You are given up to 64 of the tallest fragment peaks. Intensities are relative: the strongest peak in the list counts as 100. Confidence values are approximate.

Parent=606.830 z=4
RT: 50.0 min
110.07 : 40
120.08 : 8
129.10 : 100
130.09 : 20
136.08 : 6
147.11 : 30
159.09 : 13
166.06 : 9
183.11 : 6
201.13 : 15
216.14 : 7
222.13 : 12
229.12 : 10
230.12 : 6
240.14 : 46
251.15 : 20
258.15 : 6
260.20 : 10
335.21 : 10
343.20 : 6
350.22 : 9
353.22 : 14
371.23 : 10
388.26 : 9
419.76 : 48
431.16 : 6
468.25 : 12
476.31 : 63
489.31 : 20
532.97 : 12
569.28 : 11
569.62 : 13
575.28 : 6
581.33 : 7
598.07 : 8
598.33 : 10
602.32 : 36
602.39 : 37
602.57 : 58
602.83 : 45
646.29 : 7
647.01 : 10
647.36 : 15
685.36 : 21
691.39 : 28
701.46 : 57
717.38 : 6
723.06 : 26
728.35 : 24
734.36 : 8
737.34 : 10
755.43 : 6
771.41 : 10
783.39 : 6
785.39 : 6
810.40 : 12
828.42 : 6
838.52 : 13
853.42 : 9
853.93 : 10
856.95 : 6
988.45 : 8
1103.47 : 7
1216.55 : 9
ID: EKLDLNDSKWEDIHVITGALK [very strong, 99%]
Molecular formula: C108H174N28O35
Calculated mass: 2423.2696 Da
Share of listed intensity explained: 83%
Bonds covered: 13 of 20
Protein: Rho GTPase-activating protein 12 (ARHGAP12, Q8IWW6)
Protein's organism: Homo sapiens
Neutral mass: 2423.291 Da
Matched peaks:
110.07 : 40 <imm. H>
120.08 : 8 <n/a>
129.10 : 100 <y(1)-H2O>
130.09 : 20 <y(1)-NH3>
136.08 : 6 <n/a>
147.11 : 30 <y(1)>
159.09 : 13 <imm. W>
166.06 : 9 <n/a>
183.11 : 6 <n/a>
201.13 : 15 <LD-CO internal>
216.14 : 7 <SK internal>
222.13 : 12 <n/a>
229.12 : 10 <LD internal>
230.12 : 6 <TGA internal>
240.14 : 46 <b(2)-H2O>
251.15 : 20 <IH internal>
258.15 : 6 <b(2)>
260.20 : 10 <y(2)>
335.21 : 10 <n/a>
343.20 : 6 <ITGA internal>
350.22 : 9 <IHV internal>
353.22 : 14 <b(3)-H2O>
371.23 : 10 <b(3)>
388.26 : 9 <y(4)>
419.76 : 48 <y(8)^2>
431.16 : 6 <WED internal>
468.25 : 12 <b(4)-H2O>
476.31 : 63 <y(9)^2>
489.31 : 20 <y(5)>
532.97 : 12 <y(14)^3>
569.28 : 11 <n/a>
569.62 : 13 <n/a>
575.28 : 6 <b(14)^3>
581.33 : 7 <b(5)-H2O>
598.07 : 8 <n/a>
598.33 : 10 <n/a>
602.32 : 36 <parent-H2O^4>
602.39 : 37 <y(6)>
602.57 : 58 <parent-NH3^4>
602.83 : 45 <parent-NH3^4 iso1>
646.29 : 7 <n/a>
647.01 : 10 <n/a>
647.36 : 15 <n/a>
685.36 : 21 <y(18)^3>
691.39 : 28 <y(12)^2>
701.46 : 57 <y(7)>
717.38 : 6 <n/a>
723.06 : 26 <y(19)^3>
728.35 : 24 <b(12)-H2O^2>
734.36 : 8 <n/a>
737.34 : 10 <n/a>
755.43 : 6 <y(13)^2>
771.41 : 10 <n/a>
783.39 : 6 <n/a>
785.39 : 6 <b(13)-NH3^2>
810.40 : 12 <b(7)-H2O>
828.42 : 6 <b(7)>
838.52 : 13 <y(8)>
853.42 : 9 <b(14)-H2O^2>
853.93 : 10 <b(14)-H2O^2 iso1>
856.95 : 6 <n/a>
988.45 : 8 <n/a>
1103.47 : 7 <n/a>
1216.55 : 9 <n/a>

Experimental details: The origin of the sample is Homo sapiens. Ions fragmented via HCD.